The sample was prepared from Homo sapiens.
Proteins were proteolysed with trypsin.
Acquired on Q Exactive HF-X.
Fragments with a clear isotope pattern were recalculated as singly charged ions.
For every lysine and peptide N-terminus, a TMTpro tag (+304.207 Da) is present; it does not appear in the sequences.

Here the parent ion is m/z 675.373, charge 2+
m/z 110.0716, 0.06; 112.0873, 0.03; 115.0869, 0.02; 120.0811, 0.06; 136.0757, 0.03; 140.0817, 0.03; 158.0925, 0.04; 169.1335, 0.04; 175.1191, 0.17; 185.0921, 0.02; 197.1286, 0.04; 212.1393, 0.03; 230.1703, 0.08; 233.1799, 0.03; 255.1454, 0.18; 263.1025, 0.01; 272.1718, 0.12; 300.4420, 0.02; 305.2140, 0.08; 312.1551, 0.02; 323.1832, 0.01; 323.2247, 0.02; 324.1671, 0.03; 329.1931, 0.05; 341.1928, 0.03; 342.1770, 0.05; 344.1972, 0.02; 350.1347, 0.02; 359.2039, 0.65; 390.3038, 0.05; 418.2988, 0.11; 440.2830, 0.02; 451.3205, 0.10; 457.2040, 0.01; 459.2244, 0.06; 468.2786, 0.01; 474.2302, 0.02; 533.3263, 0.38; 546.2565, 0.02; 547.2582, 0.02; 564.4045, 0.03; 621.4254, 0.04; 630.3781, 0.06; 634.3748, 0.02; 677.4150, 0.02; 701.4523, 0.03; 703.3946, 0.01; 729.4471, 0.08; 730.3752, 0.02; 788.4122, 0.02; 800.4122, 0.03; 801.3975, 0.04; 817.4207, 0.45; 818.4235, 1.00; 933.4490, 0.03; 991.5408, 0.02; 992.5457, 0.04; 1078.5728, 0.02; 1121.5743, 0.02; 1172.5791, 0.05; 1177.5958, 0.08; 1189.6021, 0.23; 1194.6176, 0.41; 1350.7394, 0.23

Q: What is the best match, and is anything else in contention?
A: LDPVFDSPR (prob. 99%)

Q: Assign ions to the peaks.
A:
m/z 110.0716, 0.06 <?>; 112.0873, 0.03 <Imm-R-NH3>; 115.0869, 0.02 <?>; 120.0811, 0.06 <Imm-F>; 136.0757, 0.03 <?>; 140.0817, 0.03 <?>; 158.0925, 0.04 <y1-NH3>; 169.1335, 0.04 <int(PV-CO)>; 175.1191, 0.17 <y1>; 185.0921, 0.02 <int(SP)>; 197.1286, 0.04 <int(PV)>; 212.1393, 0.03 <?>; 230.1703, 0.08 <?>; 233.1799, 0.03 <?>; 255.1454, 0.18 <y2-NH3>; 263.1025, 0.01 <int(FD)>; 272.1718, 0.12 <y2>; 300.4420, 0.02 <?>; 305.2140, 0.08 <intact tag>; 312.1551, 0.02 <int(DPV)>; 323.1832, 0.01 <?>; 323.2247, 0.02 <?>; 324.1671, 0.03 <?>; 329.1931, 0.05 <?>; 341.1928, 0.03 <y3-H2O>; 342.1770, 0.05 <y3-NH3>; 344.1972, 0.02 <int(PVF)>; 350.1347, 0.02 <int(FDS)>; 359.2039, 0.65 <y3>; 390.3038, 0.05 <a1>; 418.2988, 0.11 <b1>; 440.2830, 0.02 <?>; 451.3205, 0.10 <?>; 457.2040, 0.01 <y4-NH3>; 459.2244, 0.06 <int(DPVF)>; 468.2786, 0.01 <?>; 474.2302, 0.02 <y4>; 533.3263, 0.38 <b2>; 546.2565, 0.02 <int(PVFDS)>; 547.2582, 0.02 <?>; 564.4045, 0.03 <?>; 621.4254, 0.04 <?>; 630.3781, 0.06 <b3>; 634.3748, 0.02 <?>; 677.4150, 0.02 <?>; 701.4523, 0.03 <a4>; 703.3946, 0.01 <?>; 729.4471, 0.08 <b4>; 730.3752, 0.02 <?>; 788.4122, 0.02 <?>; 800.4122, 0.03 <?>; 801.3975, 0.04 <?>; 817.4207, 0.45 <y7>; 818.4235, 1.00 <?>; 933.4490, 0.03 <?>; 991.5408, 0.02 <b6>; 992.5457, 0.04 <?>; 1078.5728, 0.02 <b7>; 1121.5743, 0.02 <?>; 1172.5791, 0.05 <?>; 1177.5958, 0.08 <?>; 1189.6021, 0.23 <?>; 1194.6176, 0.41 <?>; 1350.7394, 0.23 <?>

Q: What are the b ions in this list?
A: b1, b2, b3, b4, b6 and b7.

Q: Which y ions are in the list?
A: y1, y2, y3, y4 and y7.

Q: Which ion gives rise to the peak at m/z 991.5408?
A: The peak at m/z 991.5408 is assigned to b6, which represents the first 6 residues (LDPVFD), charge 1+.